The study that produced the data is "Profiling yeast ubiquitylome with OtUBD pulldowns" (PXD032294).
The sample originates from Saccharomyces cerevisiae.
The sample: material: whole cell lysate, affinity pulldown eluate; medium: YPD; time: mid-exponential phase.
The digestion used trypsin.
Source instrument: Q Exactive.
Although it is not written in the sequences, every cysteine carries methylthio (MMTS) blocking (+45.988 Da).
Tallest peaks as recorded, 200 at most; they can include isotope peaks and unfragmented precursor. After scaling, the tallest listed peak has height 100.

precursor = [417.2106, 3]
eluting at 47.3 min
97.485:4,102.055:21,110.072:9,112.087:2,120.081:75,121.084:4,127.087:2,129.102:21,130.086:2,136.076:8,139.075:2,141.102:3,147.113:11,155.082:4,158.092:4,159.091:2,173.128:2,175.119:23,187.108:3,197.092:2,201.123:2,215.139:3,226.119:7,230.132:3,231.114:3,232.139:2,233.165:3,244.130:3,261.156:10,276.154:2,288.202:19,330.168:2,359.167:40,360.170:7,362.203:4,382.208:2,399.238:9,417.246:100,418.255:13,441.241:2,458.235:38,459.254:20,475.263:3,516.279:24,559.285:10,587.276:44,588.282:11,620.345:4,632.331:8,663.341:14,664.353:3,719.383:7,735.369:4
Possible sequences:
* RSDVEFGPTNK (prob. 99%)
Modified residues: none
Calculated mass: 1248.6099 Da
Intensity explained: 59%
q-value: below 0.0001
Protein match: Nucleolar complex protein 2 (NOC2, P39744)
Position in protein: 629-639
Species: Saccharomyces cerevisiae
Precursor neutral mass: 1248.610 Da
Order not shown by the fragments: R1-D3
Ion assignments: {"102.055": "immonium E", "112.087": "immonium R-NH3", "120.081": "immonium F", "121.084": "immonium F isotope", "127.087": "internal GP-CO", "129.102": "y1-H2O", "130.086": "y1-NH3", "147.113": "y1", "155.082": "internal GP", "230.132": "y4 2+", "244.130": "y2-NH3", "261.156": "y2", "359.167": "b3", "360.170": "b3 isotope", "362.203": "y3", "441.241": "y4-H2O", "458.235": "b4", "459.254": "y4", "516.279": "y5", "559.285": "a5", "587.276": "b5", "588.282": "b5 isotope", "663.341": "y6"}